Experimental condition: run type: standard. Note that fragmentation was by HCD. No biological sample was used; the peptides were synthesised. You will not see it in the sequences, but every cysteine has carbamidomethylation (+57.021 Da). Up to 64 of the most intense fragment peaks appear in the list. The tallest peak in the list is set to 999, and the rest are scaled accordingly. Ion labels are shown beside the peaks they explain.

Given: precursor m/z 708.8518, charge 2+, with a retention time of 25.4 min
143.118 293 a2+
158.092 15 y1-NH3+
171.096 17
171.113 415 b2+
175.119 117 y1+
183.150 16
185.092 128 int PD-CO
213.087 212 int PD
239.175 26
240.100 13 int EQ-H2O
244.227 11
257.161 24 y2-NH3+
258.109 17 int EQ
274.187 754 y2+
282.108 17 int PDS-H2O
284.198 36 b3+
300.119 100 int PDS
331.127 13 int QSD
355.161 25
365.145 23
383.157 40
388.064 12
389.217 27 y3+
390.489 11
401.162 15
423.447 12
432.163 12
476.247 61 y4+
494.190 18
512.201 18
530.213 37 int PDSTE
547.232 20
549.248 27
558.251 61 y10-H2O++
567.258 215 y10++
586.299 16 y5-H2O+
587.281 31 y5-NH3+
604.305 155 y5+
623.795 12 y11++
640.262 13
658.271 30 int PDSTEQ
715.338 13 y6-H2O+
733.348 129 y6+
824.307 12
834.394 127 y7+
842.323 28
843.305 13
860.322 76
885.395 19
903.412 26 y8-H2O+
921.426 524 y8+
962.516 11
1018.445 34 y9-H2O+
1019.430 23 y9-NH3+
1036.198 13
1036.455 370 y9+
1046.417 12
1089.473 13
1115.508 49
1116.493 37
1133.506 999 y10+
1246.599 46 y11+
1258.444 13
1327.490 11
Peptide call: AVIPDSTEQSDVR (confidence 99%)
Mods: none
Molecular formula: C58H97N17O24
Precursor neutral mass: 1415.689 Da
Residues whose order the peaks leave open: A1-V2